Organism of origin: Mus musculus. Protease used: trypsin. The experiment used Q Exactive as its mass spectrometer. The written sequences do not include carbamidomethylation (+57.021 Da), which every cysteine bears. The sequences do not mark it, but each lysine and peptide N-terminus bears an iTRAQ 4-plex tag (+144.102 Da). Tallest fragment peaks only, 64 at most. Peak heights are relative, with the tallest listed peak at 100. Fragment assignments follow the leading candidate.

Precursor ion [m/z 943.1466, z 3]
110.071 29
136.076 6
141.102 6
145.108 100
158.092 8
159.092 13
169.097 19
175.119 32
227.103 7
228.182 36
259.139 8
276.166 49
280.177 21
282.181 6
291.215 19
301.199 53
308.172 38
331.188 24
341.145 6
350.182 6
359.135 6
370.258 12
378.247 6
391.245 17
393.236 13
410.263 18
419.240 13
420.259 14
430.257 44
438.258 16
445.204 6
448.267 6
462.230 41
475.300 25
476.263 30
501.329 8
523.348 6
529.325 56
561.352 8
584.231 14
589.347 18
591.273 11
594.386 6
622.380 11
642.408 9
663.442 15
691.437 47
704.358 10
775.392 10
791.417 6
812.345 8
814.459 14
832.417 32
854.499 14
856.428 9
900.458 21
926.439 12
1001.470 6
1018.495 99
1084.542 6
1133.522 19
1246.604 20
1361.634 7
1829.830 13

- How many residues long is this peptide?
  Peptide length = 22 residues.

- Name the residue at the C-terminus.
  The residue is arginine (R).

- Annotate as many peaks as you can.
  175.119 (y1), 276.166 (y2), 462.230 (y4), 591.273 (y5), 704.358 (y6), 775.392 (y7), 832.417 (y8), 1018.495 (y9), 1133.522 (y10), 1246.604 (y11), 1361.634 (y12), 1829.830 (y16), 308.172 (b1), 476.263 (b3), 589.347 (b4), 791.417 (b11^2+), 158.092 (y1-NH3), 259.139 (y2-NH3), 445.204 (y4-NH3), 1001.470 (y9-NH3), 280.177 (a1), 448.267 (a3), 561.352 (a4), 141.102 (internal PA-CO), 169.097 (internal PA), 227.103 (internal PE), 282.181 (internal PAL), 341.145 (internal PEN), 359.135 (internal DWG), 370.258 (internal KP), 410.263 (internal HK), 419.240 (internal PALH), 523.348 (internal LHK), 584.231 (internal PENQD), 594.386 (internal ALHK), 691.437 (internal PALHK), 110.071 (H immonium), 136.076 (Y immonium), 159.092 (W immonium), 145.108 (intact tag)

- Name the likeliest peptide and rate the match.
  YPALHKPENQDIDWGALEGETR - confident, 99%